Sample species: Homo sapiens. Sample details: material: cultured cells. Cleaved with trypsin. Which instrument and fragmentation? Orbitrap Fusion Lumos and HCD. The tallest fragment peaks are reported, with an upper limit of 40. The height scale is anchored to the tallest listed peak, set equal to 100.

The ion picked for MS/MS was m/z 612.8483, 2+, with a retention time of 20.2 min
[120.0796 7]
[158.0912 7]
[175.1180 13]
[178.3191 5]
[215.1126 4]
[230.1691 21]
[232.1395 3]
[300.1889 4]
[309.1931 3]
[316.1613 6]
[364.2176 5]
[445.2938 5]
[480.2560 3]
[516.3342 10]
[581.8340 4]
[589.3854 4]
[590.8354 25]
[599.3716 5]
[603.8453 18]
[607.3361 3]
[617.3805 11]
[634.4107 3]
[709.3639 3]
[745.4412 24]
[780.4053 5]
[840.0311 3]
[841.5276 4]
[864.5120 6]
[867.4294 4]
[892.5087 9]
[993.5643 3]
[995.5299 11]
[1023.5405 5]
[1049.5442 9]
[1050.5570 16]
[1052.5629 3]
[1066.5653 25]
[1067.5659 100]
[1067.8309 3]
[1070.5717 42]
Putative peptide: (+229.16)-KSATQFTGR
Match probability: 0.75
Competing matches: K(+229.16)SATQFTGR, 0.20
Protein: NAD(P)H-hydrate epimerase (NAXE, Q8NCW5)
Location: 246-254
Species: Homo sapiens
Identified fragments for the leading candidate:
y1	175.1180
y2	232.1395
y4	480.2560
y6	709.3639
y7	780.4053
y8	867.4294
b2	445.2938
b3	516.3342
b4	617.3805
b4^2	309.1931
b5	745.4412
b6	892.5087
b7	993.5643
y1-NH3	158.0912
y2-NH3	215.1126
y3-NH3	316.1613
b4-H2O	599.3716
b4-H2O^2	300.1889
b5-H2O^2	364.2176
a4	589.3854
a6	864.5120
parent-H2O^2	603.8453
imm(F)	120.0796
whole tag	230.1691